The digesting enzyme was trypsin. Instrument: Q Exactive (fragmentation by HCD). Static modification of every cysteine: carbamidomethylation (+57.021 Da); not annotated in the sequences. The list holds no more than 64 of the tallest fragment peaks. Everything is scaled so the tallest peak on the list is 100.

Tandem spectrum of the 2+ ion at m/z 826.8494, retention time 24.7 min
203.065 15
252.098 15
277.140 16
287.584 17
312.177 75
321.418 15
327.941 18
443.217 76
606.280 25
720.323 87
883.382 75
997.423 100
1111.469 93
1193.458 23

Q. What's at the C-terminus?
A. Residue: arginine (R).

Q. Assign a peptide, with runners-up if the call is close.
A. SDNGPANNYNYMHR
Estimated confidence: 0.99

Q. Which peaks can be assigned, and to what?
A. 203.065 [b2]; 312.177 [y2]; 443.217 [y3]; 606.280 [y4]; 720.323 [y5]; 883.382 [y6]; 997.423 [y7]; 1111.469 [y8]

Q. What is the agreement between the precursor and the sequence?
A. The error is +2.7 ppm relative to the theoretical m/z of 826.8472.